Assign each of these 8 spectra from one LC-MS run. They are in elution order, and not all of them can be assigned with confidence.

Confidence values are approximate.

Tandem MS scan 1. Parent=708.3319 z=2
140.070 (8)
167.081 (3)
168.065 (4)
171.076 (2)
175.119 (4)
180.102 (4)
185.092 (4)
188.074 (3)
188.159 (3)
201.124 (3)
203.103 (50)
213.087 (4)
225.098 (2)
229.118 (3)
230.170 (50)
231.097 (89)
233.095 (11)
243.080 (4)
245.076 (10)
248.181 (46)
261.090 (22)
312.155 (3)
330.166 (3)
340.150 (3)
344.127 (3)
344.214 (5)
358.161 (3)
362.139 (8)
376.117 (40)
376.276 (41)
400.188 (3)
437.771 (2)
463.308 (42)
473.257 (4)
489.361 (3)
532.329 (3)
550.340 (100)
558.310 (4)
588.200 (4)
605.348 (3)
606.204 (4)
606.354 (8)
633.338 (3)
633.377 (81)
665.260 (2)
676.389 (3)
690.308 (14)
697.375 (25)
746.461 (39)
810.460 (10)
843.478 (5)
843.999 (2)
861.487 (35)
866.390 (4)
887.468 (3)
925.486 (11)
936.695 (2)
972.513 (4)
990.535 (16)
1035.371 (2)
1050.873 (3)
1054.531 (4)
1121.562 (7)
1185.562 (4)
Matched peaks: y1 +K(tmt) = 376.28, y2 +S = 463.31, y3 +S = 550.34, y4 +M(ox) = 697.38, y5 +L = 810.46, y6 +D = 925.49, y7 +E = 1054.53, y8 +M = 1185.56, b2 +TE = 231.10, b3 +M = 362.14, b5 +ED = 606.20, y3-H2O = 532.33, y4-CH4SO = 633.38, y5-CH4SO = 746.46, y6-CH4SO = 861.49, y7-CH4SO = 990.54, b2-H2O = 213.09, b3-H2O = 344.13, b5-H2O = 588.20, a2 = 203.10, internal-DL-CO = 201.12, internal-DL = 229.12, internal-EM-CO = 233.10, internal-EM-H2O = 243.08, internal-ED = 245.08, internal-EM = 261.09, internal-EDL-H2O = 340.15, internal-EDL = 358.16, internal-MED = 376.12, cleaved tag = 230.17
Call: TEMEDLM(ox)SSK(tmt) (99%)
Mass error: -2.1 ppm; Protein match: Myosin-9 (MYH9, P35579)

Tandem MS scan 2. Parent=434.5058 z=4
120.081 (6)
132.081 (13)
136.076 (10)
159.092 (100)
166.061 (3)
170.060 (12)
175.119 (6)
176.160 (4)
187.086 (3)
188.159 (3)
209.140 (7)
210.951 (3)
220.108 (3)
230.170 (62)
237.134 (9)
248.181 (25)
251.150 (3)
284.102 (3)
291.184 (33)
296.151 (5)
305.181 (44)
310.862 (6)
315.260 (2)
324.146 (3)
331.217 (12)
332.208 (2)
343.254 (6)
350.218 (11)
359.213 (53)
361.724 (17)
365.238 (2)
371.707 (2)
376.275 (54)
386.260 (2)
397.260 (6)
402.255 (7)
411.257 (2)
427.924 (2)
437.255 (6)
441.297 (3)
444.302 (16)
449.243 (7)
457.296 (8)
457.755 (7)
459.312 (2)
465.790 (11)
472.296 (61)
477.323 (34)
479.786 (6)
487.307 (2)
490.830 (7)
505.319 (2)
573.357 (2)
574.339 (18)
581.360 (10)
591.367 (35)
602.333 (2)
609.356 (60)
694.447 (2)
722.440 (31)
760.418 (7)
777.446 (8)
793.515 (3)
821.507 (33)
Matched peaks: y1 +K(tmt) = 376.28, y2 +T = 477.32, y3 +N = 591.37, y4 +W = 777.45, y5++ +H = 457.76, b1 +(tmt)-E = 359.21, b2 +L = 472.30, b3 +H = 609.36, b3++ = 305.18, b4 +L = 722.44, b4++ = 361.72, b5 +V = 821.51, b5++ = 411.26, b6++ +H = 479.79, y2-H2O = 459.31, y3-H2O = 573.36, y3-NH3 = 574.34, y4-NH3 = 760.42, y5-NH3++ = 449.24, b5-H2O++ = 402.26, a1 = 331.22, a2 = 444.30, a3 = 581.36, a4 = 694.45, a5 = 793.52, internal-VH-CO = 209.14, internal-VH = 237.13, internal-LH = 251.15, internal-HW-CO = 296.15, internal-HW = 324.15, internal-HLV = 350.22, imm(W) = 159.09, cleaved tag = 230.17
Call: (tmt)-ELHLVHWNTK(tmt) (99%)
Mass error: -2.4 ppm

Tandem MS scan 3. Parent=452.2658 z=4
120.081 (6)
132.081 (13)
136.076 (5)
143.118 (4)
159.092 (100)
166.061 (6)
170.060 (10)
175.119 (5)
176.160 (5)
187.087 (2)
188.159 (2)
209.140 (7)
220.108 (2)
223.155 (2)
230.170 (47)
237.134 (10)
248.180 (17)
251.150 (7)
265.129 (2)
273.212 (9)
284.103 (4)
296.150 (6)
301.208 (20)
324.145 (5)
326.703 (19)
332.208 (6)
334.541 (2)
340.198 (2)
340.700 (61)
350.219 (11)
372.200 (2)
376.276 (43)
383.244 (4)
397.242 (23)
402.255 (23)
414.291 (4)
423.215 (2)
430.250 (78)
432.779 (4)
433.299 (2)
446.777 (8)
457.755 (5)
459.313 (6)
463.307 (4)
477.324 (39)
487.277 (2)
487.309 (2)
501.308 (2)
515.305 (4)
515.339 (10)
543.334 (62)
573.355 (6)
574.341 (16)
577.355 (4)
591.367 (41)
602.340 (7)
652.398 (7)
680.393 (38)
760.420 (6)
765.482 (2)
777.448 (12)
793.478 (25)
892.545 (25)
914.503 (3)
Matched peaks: y1 +K(tmt) = 376.28, y2 +T = 477.32, y3 +N = 591.37, y4 +W = 777.45, y5 +H = 914.50, y5++ = 457.76, b1 +(tmt)-A = 301.21, b2 +E = 430.25, b3 +L = 543.33, b4 +H = 680.39, b4++ = 340.70, b5 +L = 793.48, b5++ = 397.24, b6 +V = 892.55, b6++ = 446.78, b7++ +H = 515.31, y2-H2O = 459.31, y3-H2O = 573.36, y3-NH3 = 574.34, y4-NH3 = 760.42, a1 = 273.21, a2 = 402.26, a3 = 515.34, a4 = 652.40, a5 = 765.48, internal-VH-CO = 209.14, internal-LH-CO = 223.16, internal-VH = 237.13, internal-LH = 251.15, internal-HW-CO = 296.15, internal-HW = 324.15, internal-HLV = 350.22, internal-VHW = 423.22, internal-HLVH = 487.28, imm(W) = 159.09, cleaved tag = 230.17
Call: (tmt)-AELHLVHWNTK(tmt) (99%)
Mass error: -0.7 ppm

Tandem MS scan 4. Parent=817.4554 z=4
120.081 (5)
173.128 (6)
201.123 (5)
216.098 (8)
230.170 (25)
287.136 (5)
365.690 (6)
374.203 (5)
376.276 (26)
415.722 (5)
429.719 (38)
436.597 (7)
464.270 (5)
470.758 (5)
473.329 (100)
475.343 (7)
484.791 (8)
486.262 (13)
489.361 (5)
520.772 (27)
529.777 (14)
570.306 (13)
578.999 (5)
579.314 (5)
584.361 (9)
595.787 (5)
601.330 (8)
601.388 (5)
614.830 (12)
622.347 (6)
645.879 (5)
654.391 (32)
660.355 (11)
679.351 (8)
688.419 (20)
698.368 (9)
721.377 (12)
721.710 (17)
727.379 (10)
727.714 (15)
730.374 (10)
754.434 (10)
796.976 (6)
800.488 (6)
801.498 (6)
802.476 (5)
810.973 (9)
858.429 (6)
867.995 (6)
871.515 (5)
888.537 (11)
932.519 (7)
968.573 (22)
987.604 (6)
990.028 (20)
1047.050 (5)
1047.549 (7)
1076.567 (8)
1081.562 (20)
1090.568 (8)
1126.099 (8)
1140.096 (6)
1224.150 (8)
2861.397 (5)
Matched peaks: y1 +K(tmt) = 376.28, y2 +P = 473.33, y3 +Q = 601.39, y4 +S = 688.42, y5 +L = 801.50, y6 +S = 888.54, y7 +V = 987.60, b9++ = 654.39, b9+++ = 436.60, b11++ +EA = 754.43, b12++ +I = 810.97, b13++ +N = 868.00, b13+++ = 579.00, b14++ +E = 932.52, b15++ +D = 990.03, b15+++ = 660.36, b16++ +N = 1047.05, b16+++ = 698.37, b17++ +S = 1090.57, b17+++ = 727.38, b18++ +V = 1140.10, y3-NH3 = 584.36, y6-NH3 = 871.52, b9-NH3++ = 645.88, b17-H2O++ = 1081.56, b20-H2O++ = 1224.15, internal-SL-CO = 173.13, internal-SL = 201.12, internal-SQ = 216.10, cleaved tag = 230.17, b17+++ M+1 = 727.71, b16++ M+1 = 1047.55
Call: (tmt)-NRPNRLIVDEAINEDNSVVSLSQPK(tmt) picked at isotope +1 (99%)
Protein match: Transitional endoplasmic reticulum ATPase (VCP, P55072)

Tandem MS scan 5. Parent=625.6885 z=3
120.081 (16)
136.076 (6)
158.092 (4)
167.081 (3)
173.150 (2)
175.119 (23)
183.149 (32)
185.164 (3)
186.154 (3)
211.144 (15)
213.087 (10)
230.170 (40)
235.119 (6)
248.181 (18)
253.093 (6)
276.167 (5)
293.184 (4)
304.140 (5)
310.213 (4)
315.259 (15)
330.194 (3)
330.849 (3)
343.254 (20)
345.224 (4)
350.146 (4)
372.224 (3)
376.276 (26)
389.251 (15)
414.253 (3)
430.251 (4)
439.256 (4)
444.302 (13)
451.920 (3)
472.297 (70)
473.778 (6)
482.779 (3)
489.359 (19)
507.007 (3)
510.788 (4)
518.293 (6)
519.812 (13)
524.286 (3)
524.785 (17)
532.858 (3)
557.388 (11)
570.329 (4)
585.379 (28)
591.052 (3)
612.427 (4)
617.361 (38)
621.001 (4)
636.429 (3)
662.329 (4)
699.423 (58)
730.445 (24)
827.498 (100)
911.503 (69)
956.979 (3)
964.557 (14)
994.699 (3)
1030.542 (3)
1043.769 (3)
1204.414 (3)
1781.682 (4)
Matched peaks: y1 +R = 175.12, y3 +TL = 389.25, y4 +E = 518.29, y5 +V = 617.36, y6 +I = 730.45, y7 +P = 827.50, y7++ = 414.25, y8 +H = 964.56, y8++ = 482.78, b1 +(tmt)-L = 343.25, b2 +E = 472.30, b3 +I = 585.38, b4 +N = 699.42, b6 +PD = 911.50, b7++ +H = 524.79, y1-NH3 = 158.09, y3-NH3 = 372.22, y8-H2O++ = 473.78, b7-H2O = 1030.54, a1 = 315.26, a2 = 444.30, a3 = 557.39, internal-PI-CO = 183.15, internal-PI = 211.14, internal-PD = 213.09, internal-HP = 235.12, internal-DH = 253.09, internal-PIV = 310.21, internal-PDH = 350.15, internal-PIVE = 439.26, cleaved tag = 230.17
Call: (tmt)-LEINPDHPIVETLR (99%)
Mass error: -1.5 ppm; Protein match: Heat shock protein HSP 90-beta (HSP90AB1, P08238)

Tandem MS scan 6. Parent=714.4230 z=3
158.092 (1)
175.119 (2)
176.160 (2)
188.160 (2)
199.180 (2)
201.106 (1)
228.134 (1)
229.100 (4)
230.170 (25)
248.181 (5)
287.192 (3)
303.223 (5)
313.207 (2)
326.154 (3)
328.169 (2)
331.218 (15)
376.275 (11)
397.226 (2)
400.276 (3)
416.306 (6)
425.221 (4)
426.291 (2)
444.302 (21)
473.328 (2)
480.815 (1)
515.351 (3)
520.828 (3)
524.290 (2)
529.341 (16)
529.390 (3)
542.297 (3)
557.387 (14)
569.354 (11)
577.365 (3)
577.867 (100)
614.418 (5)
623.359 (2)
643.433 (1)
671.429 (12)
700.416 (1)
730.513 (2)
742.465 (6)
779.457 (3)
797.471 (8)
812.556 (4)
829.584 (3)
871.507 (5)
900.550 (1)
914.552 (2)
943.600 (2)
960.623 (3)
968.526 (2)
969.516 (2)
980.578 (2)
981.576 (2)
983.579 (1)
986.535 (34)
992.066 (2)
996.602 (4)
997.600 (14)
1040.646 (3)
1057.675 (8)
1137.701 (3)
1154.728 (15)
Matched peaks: y1 +K(tmt) = 376.28, y4 +VVR = 730.51, y5 +V = 829.58, y6 +M = 960.62, y6++ = 480.82, y7 +P = 1057.68, y7++ = 529.34, y8 +P = 1154.73, y8++ = 577.87, b1 +(tmt)-T = 331.22, b2 +L = 444.30, b3 +I = 557.39, b4 +N = 671.43, b5 +A = 742.47, b6 +E = 871.51, b7 +D = 986.54, y2-NH3 = 515.35, y3-NH3 = 614.42, y5-NH3 = 812.56, y6-NH3 = 943.60, y7-NH3 = 1040.65, y7-NH3++ = 520.83, y8-NH3 = 1137.70, y8-NH3++ = 569.35, b2-H2O = 426.29, b7-H2O = 968.53, b7-NH3 = 969.52, a1 = 303.22, a2 = 416.31, a3 = 529.39, a4 = 643.43, internal-PM-CO = 201.11, internal-IN = 228.13, internal-PM = 229.10, internal-PPM = 326.15, internal-PMV = 328.17, internal-PPMV = 425.22, internal-PPMVV = 524.29, internal-PPMVVV = 623.36, cleaved tag = 230.17
Call: (tmt)-TLINAEDPPMVVVRK(tmt) picked at isotope +1 (99%)
Protein match: Ras GTPase-activating-like protein IQGAP1 (IQGAP1, P46940)

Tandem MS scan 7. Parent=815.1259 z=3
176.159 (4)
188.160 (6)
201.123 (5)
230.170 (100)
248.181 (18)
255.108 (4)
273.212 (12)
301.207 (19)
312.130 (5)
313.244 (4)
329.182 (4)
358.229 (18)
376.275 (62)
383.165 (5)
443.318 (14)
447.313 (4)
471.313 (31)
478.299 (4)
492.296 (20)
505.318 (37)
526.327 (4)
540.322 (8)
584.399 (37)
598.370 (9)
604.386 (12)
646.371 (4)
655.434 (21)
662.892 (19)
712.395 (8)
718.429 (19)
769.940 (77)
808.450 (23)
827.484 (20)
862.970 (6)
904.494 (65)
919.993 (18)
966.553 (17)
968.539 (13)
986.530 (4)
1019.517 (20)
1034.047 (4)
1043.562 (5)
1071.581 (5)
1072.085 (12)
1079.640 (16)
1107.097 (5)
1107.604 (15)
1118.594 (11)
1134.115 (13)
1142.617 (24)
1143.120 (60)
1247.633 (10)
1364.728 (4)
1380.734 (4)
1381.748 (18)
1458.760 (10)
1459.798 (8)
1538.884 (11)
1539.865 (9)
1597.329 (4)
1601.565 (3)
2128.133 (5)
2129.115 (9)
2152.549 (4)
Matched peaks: y1 +K(tmt) = 376.28, y2 +E = 505.32, y3 +V = 604.39, y4 +N = 718.43, y6 +GE = 904.49, y7 +N(deam) = 1019.52, y8 +V = 1118.59, y9 +E = 1247.63, y12++ +RLV = 808.45, y16++ = 986.53, y18++ +GL = 1071.58, b1 +(tmt)-A = 301.21, b2 +G = 358.23, b3 +L = 471.31, b4 +L = 584.40, b5 +A = 655.43, b7 +GD = 827.48, b8++ +R = 492.30, b10++ +LV = 598.37, b11++ +E = 662.89, b13 +VN(deam) = 1538.88, b13++ = 769.94, b15++ +GE = 862.97, b16++ +N = 919.99, b18++ +VE = 1034.05, b8-NH3 = 966.55, b9-NH3 = 1079.64, b9-NH3++ = 540.32, a1 = 273.21, a3 = 443.32, cleaved tag = 230.17, y18++ M+1 = 1072.09
Call: (tmt)-AGLLAGDRLVEVN(deam)GENVEK(tmt) picked at isotope +1 (90%)
Protein match: Na(+)/H(+) exchange regulatory cofactor NHE-RF1 (NHERF1, O14745)

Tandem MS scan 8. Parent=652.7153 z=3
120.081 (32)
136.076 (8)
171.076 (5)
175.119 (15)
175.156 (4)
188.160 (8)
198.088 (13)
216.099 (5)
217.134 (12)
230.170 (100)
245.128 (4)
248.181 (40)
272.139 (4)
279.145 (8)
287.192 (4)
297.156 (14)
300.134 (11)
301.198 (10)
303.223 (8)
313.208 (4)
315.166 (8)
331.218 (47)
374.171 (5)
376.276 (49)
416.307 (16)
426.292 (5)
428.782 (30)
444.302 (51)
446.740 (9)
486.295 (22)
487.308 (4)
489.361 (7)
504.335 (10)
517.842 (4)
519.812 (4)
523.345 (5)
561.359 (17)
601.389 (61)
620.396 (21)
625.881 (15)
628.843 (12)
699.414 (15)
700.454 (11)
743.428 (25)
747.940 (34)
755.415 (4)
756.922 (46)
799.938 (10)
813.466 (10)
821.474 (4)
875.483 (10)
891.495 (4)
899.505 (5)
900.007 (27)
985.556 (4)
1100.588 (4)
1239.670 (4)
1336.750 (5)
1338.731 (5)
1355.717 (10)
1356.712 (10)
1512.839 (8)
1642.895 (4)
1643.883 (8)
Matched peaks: y1 +K(tmt) = 376.28, y2 +Q = 504.34, y3 +P = 601.39, y3++ = 301.20, y4 +V = 700.45, y5++ +R = 428.78, y6++ +D = 486.30, y10 = 1512.84, y10++ = 756.92, y11++ +I = 813.47, b1 +(tmt)-T = 331.22, b2 +I = 444.30, b4 +PW(ox) = 743.43, b6 +LE = 985.56, b7 +D = 1100.59, b8++ +R = 628.84, y2-NH3 = 487.31, b2-H2O = 426.29, b3-H2O = 523.35, b9-NH3 = 1338.73, a1 = 303.22, a2 = 416.31, internal-PW(ox)-CO = 272.14, internal-PW(ox) = 300.13, cleaved tag = 230.17
Call: (tmt)-TIPW(ox)LEDRVPQK(tmt) (45%) / (tmt)-TIP(ox)WLEDRVPQK(tmt) (30%)
The site of the modification is ambiguous.

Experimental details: Sample from Homo sapiens. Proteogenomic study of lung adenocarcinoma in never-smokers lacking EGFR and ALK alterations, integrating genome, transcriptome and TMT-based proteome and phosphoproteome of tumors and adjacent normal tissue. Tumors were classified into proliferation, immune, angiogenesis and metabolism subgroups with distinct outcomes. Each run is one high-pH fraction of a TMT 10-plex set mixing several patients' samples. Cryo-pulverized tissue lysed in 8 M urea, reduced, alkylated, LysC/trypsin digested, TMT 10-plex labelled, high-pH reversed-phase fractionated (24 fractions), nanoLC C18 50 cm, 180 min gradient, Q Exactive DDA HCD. Experimental condition: material: lung tissue; clinical group: never-smoker lung adenocarcinoma without EGFR or ALK alteration; extract: tryptic peptides, high-pH reversed-phase fraction, global proteome; fraction: 12. Protein digestion was performed with trypsin. Peptides were fragmented with HCD and the spectra were recorded on Q Exactive.